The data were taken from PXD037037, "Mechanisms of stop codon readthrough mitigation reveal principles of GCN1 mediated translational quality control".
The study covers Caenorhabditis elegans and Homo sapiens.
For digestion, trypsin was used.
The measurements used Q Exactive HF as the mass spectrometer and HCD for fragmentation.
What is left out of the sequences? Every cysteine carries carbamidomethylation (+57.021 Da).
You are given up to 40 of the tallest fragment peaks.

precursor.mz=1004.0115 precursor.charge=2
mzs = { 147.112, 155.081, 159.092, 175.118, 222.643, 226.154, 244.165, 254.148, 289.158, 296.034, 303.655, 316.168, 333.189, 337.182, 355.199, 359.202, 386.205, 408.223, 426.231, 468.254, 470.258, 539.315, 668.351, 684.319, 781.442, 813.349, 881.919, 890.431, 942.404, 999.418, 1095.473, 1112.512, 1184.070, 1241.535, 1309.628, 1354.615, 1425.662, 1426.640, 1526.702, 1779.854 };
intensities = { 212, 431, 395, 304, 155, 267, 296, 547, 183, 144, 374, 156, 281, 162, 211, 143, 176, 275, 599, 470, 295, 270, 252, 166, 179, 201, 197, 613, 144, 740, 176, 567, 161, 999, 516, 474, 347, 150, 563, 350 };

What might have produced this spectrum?
KVPGVTAIELGEETCTFR
Match confidence: firm, 99%
Next best: none found

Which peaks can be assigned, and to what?
| m/z | ion |
|---|---|
| 175.118 | y1 |
| 684.319 | y5 |
| 813.349 | y6 |
| 942.404 | y7 |
| 999.418 | y8 |
| 1112.512 | y9 |
| 1241.535 | y10 |
| 1354.615 | y11 |
| 1425.662 | y12 |
| 1526.702 | y13 |
| 1779.854 | y16 |
| 890.431 | y16++ |
| 1095.473 | y9-NH3 |
| 881.919 | y16-NH3++ |
| 155.081 | PG internal |
| 254.148 | VPG internal |
| 355.199 | PGVT internal |
| 426.231 | PGVTA internal |
| 539.315 | PGVTAI internal |